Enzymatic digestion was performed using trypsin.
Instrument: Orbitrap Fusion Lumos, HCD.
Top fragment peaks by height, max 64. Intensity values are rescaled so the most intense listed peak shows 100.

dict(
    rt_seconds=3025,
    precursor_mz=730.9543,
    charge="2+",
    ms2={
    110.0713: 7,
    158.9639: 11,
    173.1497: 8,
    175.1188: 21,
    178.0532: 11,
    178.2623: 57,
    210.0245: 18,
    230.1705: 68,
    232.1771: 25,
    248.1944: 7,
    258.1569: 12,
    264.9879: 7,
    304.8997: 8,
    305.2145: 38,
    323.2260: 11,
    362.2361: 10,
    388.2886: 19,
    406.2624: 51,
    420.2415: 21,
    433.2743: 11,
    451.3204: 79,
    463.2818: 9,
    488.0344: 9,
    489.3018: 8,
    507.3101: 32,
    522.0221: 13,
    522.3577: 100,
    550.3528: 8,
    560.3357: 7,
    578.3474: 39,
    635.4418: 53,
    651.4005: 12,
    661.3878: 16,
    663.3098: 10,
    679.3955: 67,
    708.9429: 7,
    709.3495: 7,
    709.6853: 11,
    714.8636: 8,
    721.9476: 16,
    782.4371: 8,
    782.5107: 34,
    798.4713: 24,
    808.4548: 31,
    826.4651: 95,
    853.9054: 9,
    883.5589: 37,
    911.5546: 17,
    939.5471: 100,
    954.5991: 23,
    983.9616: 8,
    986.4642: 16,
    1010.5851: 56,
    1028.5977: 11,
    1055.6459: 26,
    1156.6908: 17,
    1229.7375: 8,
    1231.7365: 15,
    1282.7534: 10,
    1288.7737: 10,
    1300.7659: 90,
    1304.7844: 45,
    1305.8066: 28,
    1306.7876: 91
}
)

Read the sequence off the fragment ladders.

A precursor at m/z 730.9543 with charge 2+ means a neutral mass of 1459.894 Da.

Take water plus a proton (19.018) as the start and read the y series from the C-terminus:
y1 451.3204: +432.3026 = K(+304.21)
y2 522.3577: +71.0373 = A
y3 635.4418: +113.0841 = L/I
y4 782.5107: +147.0689 = F
y5 883.5589: +101.0482 = T
y6 954.5991: +71.0402 = A
y7 1055.6459: +101.0468 = T
Gap from the last y ion to MH+: 405.26 = T with the terminal +304.21

b series, reading in from the N-terminus, initial value a proton (1.007):
b1 406.2624: +405.2551 = T with the terminal +304.21
b2 507.3101: +101.0477 = T
b3 578.3474: +71.0373 = A
b4 679.3955: +101.0481 = T
b5 826.4651: +147.0696 = F
b6 939.5471: +113.0820 = L/I
b7 1010.5851: +71.0380 = A
What is left from the last b ion to MH+ less water: 432.31 = K(+304.21)

Result: [TMTpro]-TTATFIAK[TMTpro], 1459.890 Da (calculated). The steps do not tell L from I, so the letters chosen there are not shown by the ladders.

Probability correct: 99%
Fragment matches:
| m/z | ion |
|---|---|
| 451.32 | y_1 |
| 522.36 | y_2 |
| 635.44 | y_3 |
| 782.51 | y_4 |
| 883.56 | y_5 |
| 954.60 | y_6 |
| 1055.65 | y_7 |
| 406.26 | b_1 |
| 507.31 | b_2 |
| 578.35 | b_3 |
| 679.40 | b_4 |
| 826.47 | b_5 |
| 939.55 | b_6 |
| 1010.59 | b_7 |
| 433.27 | y_5-H2O++ |
| 489.30 | b_2-H2O |
| 560.34 | b_3-H2O |
| 661.39 | b_4-H2O |
| 808.45 | b_5-H2O |
| 550.35 | a_3 |
| 651.40 | a_4 |
| 798.47 | a_5 |
| 911.55 | a_6 |
| 721.95 | p-H2O++ |
| 305.21 | cleaved tag |